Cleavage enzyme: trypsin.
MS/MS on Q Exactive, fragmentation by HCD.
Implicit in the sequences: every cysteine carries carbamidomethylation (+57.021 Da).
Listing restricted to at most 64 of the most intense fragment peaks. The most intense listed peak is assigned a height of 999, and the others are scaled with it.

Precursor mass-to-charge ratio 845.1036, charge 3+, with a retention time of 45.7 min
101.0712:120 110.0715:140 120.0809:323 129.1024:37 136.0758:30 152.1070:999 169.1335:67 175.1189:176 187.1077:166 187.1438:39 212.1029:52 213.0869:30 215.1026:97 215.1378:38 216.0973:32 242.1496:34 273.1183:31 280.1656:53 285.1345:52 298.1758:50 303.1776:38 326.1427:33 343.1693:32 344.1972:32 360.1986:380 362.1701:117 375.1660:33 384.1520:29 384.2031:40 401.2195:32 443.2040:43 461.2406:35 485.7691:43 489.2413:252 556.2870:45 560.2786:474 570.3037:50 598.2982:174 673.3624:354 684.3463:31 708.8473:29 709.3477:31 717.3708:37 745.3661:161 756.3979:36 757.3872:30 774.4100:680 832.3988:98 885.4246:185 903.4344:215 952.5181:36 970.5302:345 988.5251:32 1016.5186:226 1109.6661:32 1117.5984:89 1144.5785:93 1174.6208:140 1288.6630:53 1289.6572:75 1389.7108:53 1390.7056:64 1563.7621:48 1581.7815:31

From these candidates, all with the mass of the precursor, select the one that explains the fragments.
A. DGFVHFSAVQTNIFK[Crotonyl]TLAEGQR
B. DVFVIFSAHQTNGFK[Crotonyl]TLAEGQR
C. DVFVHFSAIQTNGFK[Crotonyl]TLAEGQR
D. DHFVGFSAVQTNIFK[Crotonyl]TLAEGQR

Best fit: C
Matched b and y ions per candidate: 12 for A, 20 for B, 24 for C and 12 for D.

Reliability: high, 99%
Fragment matches: y7 = 774.4100; y5 = 560.2786; y3 = 360.1986; y6 = 673.3624; y8 = 970.5302; immonium F = 120.0809; y4 = 489.2413; b9 = 1016.5186; b8 = 903.4344; b8-18 = 885.4246; y1 = 175.1189; b5 = 598.2982; a2 = 187.1077; b6 = 745.3661; immonium H = 110.0715; y10 = 1174.6208; immonium Q = 101.0712; b3 = 362.1701; b7 = 832.3988; b2 = 215.1026; b10 = 1144.5785; y9 = 1117.5984; y11 iso1 = 1289.6572; y12 iso1 = 1390.7056; int(K[Crotonyl]T-18) = 280.1656; y11 = 1288.6630; y12 = 1389.7108; int(HF) = 285.1345; int(K[Crotonyl]T) = 298.1758; a5 = 570.3037; b14 = 1563.7621; y8^2+ = 485.7691; int(HFSA) = 443.2040; int(FVH) = 384.2031; int(TL-28) = 187.1438; y2 = 303.1776; int(TL) = 215.1378; a6 = 717.3708; y7-18 = 756.3979; y8-18 = 952.5181; b4 = 461.2406; int(IQ) = 242.1496; int(FK[Crotonyl]) = 344.1972; int(TN) = 216.0973; int(GFK[Crotonyl]) = 401.2195; a9 = 988.5251; y3-17 = 343.1693; int(TNG) = 273.1183; b13^2+ iso1 = 709.3477; y7-17 = 757.3872; b13^2+ = 708.8473